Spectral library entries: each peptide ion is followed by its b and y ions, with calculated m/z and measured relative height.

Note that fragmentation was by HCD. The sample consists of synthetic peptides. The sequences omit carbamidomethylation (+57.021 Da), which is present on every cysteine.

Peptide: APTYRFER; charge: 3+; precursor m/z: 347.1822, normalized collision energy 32
169.097: 20 (b2); 175.119: 230 (y1); 304.162: 50 (y2); 385.701: 210 (y5^2); 433.214: 10 (b7^2); 436.225: 1000 (y6^2)
451.230: 150 (y3); 484.751: 290 (y7^2)

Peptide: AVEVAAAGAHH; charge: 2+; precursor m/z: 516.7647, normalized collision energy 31
156.077: 130 (y1); 171.113: 790 (b2); 282.138: 130 (y6^2); 293.136: 130 (y2); 300.155: 810 (b3); 399.224: 190 (b4)
421.194: 330 (y4); 492.231: 400 (y5); 563.268: 510 (y6); 634.306: 1000 (y7); 733.374: 420 (y8); 862.417: 470 (y9)

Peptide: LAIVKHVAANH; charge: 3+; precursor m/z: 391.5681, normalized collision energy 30
156.077: 1000 (y1); 185.128: 750 (b2); 270.120: 210 (y2); 298.213: 60 (b3); 324.664: 640 (y6^2); 341.157: 220 (y3)
388.712: 500 (y7^2); 412.194: 700 (y4); 438.246: 560 (y8^2); 494.788: 400 (y9^2); 511.262: 500 (y5); 530.307: 560 (y10^2)
648.321: 730 (y6); 776.416: 250 (y7); 875.485: 120 (y8)

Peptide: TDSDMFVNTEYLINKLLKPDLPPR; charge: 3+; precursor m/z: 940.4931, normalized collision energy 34
175.119: 70 (y1); 217.082: 380 (b2); 272.172: 40 (y2); 304.114: 70 (b3); 369.224: 300 (y3); 419.141: 300 (b4)
482.309: 1000 (y4); 550.181: 80 (b5); 588.877: 10 (y10^2); 597.336: 10 (y5); 645.898: 30 (y11^2); 694.388: 490 (y6)
697.250: 50 (b6); 702.440: 40 (y12^2); 758.982: 30 (y13^2); 796.318: 10 (b7); 822.483: 200 (y7); 840.514: 40 (y14^2)
905.035: 20 (y15^2); 935.567: 200 (y8); 955.559: 50 (y16^2); 1012.581: 130 (y17^2); 1048.651: 180 (y9); 1062.115: 70 (y18^2)
1176.746: 90 (y10); 1201.169: 10 (y20^2); 1258.683: 10 (y21^2); 1290.789: 190 (y11); 1403.873: 120 (y12); 1516.957: 50 (y13)
1680.021: 20 (y14)

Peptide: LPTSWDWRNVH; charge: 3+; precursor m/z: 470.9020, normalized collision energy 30
156.077: 560 (y1); 211.144: 80 (b2); 255.145: 30 (y2); 312.192: 10 (b3); 356.188: 1000 (y5^2); 369.188: 20 (y3)
413.701: 40 (y6^2); 506.741: 150 (y7^2); 525.289: 50 (y4); 550.257: 400 (y8^2); 578.780: 20 (b9^2); 600.781: 650 (y9^2)
649.307: 490 (y10^2); 700.330: 50 (b6); 711.369: 140 (y5); 826.395: 140 (y6); 1012.475: 70 (y7); 1099.507: 70 (y8)
1200.554: 40 (y9)

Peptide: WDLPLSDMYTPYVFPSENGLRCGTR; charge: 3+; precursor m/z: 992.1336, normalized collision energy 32
175.119: 156 (y1); 302.114: 1000 (b2); 415.198: 141 (b3); 467.238: 94 (y8^2); 493.219: 47 (y4); 512.250: 109 (b4)
623.802: 203 (y11^2); 625.334: 47 (b5); 697.336: 188 (y12^2); 746.870: 78 (y13^2); 828.402: 47 (y14^2); 876.928: 875 (y15^2)
927.452: 406 (y16^2); 933.468: 78 (y8); 1008.983: 344 (y17^2); 1074.504: 422 (y18^2); 1132.017: 219 (y19^2); 1175.533: 500 (y20^2)
1232.075: 156 (y21^2); 1246.596: 31 (y11); 1280.602: 422 (y22^2); 1394.657: 31 (y24^2)

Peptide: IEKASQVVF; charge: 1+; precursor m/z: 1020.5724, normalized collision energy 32
243.134: 150 (b2); 371.229: 200 (b3); 442.266: 710 (b4); 529.298: 240 (b5); 657.357: 480 (b6); 756.425: 1000 (b7)
778.446: 190 (y7); 855.493: 580 (b8)

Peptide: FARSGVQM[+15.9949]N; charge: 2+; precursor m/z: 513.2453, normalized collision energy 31
133.061: 490 (y1); 219.113: 60 (b2); 280.096: 580 (y2); 373.701: 300 (b7^2); 375.214: 140 (b3); 408.155: 90 (y3)
447.219: 220 (b8^2); 519.267: 60 (b5); 618.336: 800 (b6); 651.277: 40 (y6); 746.394: 1000 (b7); 807.378: 80 (y7)
878.415: 50 (y8); 893.430: 270 (b8)

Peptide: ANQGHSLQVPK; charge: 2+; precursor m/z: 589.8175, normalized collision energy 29
147.113: 80 (y1); 186.087: 70 (b2); 244.166: 1000 (y2); 314.146: 50 (b3); 343.234: 90 (y3); 371.167: 20 (b4)
404.737: 50 (y7^2); 418.704: 40 (b8^2); 433.248: 20 (y8^2); 471.293: 30 (y4); 497.277: 100 (y9^2); 508.226: 80 (b5)
554.299: 100 (y10^2); 584.377: 40 (y5); 595.258: 50 (b6); 671.409: 130 (y6); 708.342: 60 (b7); 808.468: 100 (y7)
836.401: 290 (b8); 865.489: 220 (y8); 935.469: 560 (b9); 993.548: 40 (y9)

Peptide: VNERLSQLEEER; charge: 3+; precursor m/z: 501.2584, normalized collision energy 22
175.119: 30 (y1); 214.119: 150 (b2); 281.627: 40 (y4^2); 304.162: 90 (y2); 306.677: 20 (b5^2); 338.169: 160 (y5^2)
343.161: 20 (b3); 350.193: 60 (b6^2); 402.198: 50 (y6^2); 414.222: 240 (b7^2); 433.204: 260 (y3); 445.714: 30 (y7^2)
470.764: 150 (b8^2); 499.262: 20 (b4); 535.285: 80 (b9^2); 562.247: 610 (y4); 580.307: 90 (y9^2); 599.807: 20 (b10^2)
612.346: 40 (b5); 644.828: 630 (y10^2); 675.331: 380 (y5); 699.378: 80 (b6); 701.850: 1000 (y11^2); 803.389: 40 (y6)
827.437: 190 (b7); 890.421: 20 (y7); 940.521: 30 (b8)